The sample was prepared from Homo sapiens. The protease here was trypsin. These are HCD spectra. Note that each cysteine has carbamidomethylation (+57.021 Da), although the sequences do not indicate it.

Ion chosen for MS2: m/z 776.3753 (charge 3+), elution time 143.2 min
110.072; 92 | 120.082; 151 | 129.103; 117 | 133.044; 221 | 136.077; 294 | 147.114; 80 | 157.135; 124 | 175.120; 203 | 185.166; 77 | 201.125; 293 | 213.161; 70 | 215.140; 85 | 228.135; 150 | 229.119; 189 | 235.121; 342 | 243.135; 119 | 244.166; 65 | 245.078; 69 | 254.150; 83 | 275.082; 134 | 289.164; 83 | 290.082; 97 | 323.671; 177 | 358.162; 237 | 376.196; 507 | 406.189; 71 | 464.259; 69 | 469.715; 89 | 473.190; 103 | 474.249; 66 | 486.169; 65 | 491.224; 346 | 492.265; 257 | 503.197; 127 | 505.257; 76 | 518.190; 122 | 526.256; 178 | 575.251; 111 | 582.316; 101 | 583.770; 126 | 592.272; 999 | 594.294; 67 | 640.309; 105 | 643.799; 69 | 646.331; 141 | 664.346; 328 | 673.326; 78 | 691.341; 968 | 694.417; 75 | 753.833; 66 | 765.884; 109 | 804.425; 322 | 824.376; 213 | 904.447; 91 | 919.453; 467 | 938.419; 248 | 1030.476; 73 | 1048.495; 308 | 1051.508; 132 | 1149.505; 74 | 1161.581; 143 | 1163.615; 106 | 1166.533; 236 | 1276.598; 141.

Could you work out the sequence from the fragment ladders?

A precursor at m/z 776.3753 with charge 3+ means a neutral mass of 2326.104 Da.

y ions read from the C-terminal end; the starting point is water plus a proton (19.018):
y1 175.120: +156.102 = R
y2 289.164: +114.044 = N
y3 376.196: +87.032 = S
y4 491.224: +115.028 = D
y5 592.272: +101.048 = T
y6 691.341: +99.069 = V
y7 804.425: +113.084 = L/I
y8 919.453: +115.028 = possibly D
y9 1048.495: +129.042 = E
y10 1161.581: +113.086 = L/I
y11 1276.598: +115.017 = D
Remainder from the last y ion to MH+: 1050.51 = a gap, not read here

With a proton (1.007) as the starting point, the b ladder from the N-terminus reads:
b2 235.121: +234.114 = possibly A + Y, or F + S, or H + P (order not shown)
b(n) 664.346: +429.225 = a gap, not read here
b(n) 824.376: +160.030 = C(+57.02)
b(n) 938.419: +114.043 = N
b(n) 1051.508: +113.089 = L/I
b(n) 1166.533: +115.025 = D

These singly charged ions give only part of the sequence: {234.114}{429.225}CNLDLE{115.028}LVTDSNR. L is written for L/I.

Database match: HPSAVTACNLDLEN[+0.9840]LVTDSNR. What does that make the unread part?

HP weighs 234.112, for the gap of 234.114.
SAVTA weighs 429.222, for the gap of 429.225.
N[+0.9840] weighs 115.027, for the gap of 115.028.
Total: 2326.086 Da calculated, 2326.104 Da from the precursor.

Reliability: very strong, 99%
Ions assigned:
110.072  imm. H
133.044  imm. C(cam)
175.120  y_1
185.166  int. LV-CO
201.125  int. VT
213.161  int. LV
215.140  int. LE-CO
228.135  int. NL
229.119  int. LD
235.121  b_2
243.135  int. LE
245.078  int. EN[+0.9840]
275.082  int. CN
289.164  y_2
323.671  b_7-H2O^2
358.162  int. DLE
376.196  y_3
469.715  b_9^2
473.190  int. DLEN[+0.9840]
474.249  b_5-H2O
491.224  y_4
503.197  int. CNLD
526.256  b_10^2
575.251  y_5-NH3
583.770  b_11^2
592.272  y_5
640.309  b_12^2
646.331  b_7-H2O
664.346  b_7
673.326  y_6-H2O
691.341  y_6
753.833  b_14-NH3^2
804.425  y_7
824.376  b_8
919.453  y_8
938.419  b_9
1048.495  y_9
1051.508  b_10
1149.505  b_11-NH3
1161.581  y_10
1166.533  b_11
1276.598  y_11